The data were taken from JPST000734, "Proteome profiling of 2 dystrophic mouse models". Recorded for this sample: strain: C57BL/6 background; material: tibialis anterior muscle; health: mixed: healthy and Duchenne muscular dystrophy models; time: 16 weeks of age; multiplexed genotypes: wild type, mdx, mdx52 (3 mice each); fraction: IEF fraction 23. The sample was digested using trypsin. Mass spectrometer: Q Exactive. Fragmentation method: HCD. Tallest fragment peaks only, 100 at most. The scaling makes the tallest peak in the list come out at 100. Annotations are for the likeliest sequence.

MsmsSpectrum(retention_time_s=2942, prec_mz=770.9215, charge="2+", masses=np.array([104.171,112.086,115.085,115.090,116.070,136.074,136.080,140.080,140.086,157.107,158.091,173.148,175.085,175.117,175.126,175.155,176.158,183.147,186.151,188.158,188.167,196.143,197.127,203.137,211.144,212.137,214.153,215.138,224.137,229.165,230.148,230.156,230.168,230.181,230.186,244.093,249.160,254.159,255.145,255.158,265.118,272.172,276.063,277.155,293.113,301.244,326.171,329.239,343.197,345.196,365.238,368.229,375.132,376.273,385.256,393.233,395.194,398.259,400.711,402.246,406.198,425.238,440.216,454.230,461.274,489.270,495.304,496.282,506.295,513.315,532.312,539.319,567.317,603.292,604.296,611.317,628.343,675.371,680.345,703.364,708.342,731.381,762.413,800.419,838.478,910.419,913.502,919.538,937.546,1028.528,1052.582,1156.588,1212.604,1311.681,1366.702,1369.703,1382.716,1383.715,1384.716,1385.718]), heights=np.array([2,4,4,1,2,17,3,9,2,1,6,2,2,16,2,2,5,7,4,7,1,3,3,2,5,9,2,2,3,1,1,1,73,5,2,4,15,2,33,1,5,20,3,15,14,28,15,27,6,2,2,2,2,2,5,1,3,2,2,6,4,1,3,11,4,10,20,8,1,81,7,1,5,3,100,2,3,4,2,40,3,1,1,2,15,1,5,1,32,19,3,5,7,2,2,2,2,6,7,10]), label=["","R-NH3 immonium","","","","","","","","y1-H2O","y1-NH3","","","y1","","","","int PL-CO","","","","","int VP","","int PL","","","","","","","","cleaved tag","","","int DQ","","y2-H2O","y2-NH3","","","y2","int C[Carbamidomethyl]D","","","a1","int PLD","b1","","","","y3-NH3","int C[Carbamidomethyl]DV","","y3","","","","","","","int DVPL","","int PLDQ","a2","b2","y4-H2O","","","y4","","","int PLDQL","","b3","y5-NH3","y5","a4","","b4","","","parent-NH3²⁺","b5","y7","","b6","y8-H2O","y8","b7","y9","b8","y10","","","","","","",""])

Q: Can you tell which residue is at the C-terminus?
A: That is arginine (R).

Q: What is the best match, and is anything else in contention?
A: [TMT6plex]-VC[Carbamidomethyl]DVPLDQLPR
Assignment confidence: 99%

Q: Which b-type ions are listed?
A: b1, b2, b3, b4, b5, b6, b7 and b8.

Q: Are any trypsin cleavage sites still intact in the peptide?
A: No site was missed.

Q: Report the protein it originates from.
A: Bisphosphoglycerate mutase (Bpgm, P15327), residues 144 to 154.

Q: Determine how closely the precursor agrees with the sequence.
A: m/z calculated: 770.9214. Resulting error: +0.2 ppm.